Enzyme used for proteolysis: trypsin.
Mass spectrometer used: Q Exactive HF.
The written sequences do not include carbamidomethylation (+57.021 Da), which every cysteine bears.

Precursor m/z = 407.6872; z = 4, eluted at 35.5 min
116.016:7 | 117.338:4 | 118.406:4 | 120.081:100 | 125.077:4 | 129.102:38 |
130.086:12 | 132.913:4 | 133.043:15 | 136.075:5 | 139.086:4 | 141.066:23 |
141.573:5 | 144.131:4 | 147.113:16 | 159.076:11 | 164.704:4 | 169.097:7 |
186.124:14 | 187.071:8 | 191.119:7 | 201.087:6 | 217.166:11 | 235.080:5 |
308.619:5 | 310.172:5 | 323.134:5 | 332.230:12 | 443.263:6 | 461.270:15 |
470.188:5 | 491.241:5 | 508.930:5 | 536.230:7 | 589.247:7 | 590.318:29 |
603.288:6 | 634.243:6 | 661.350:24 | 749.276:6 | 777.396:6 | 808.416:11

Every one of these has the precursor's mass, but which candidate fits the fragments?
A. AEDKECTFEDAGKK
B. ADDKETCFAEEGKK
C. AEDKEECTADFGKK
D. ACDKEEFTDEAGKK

Pick B, ADDKETCFAEEGKK.

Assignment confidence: 0.99
Ion assignments: 120.081 Imm-F, 129.102 y1-H2O, 130.086 y1-NH3, 133.043 Imm-C(cam), 147.113 y1, 159.076 a2, 186.124 GK internal, 187.071 b2, 201.087 AE internal, 332.230 y3, 443.263 y4-H2O, 461.270 y4, 590.318 y5, 661.350 y6, 808.416 y7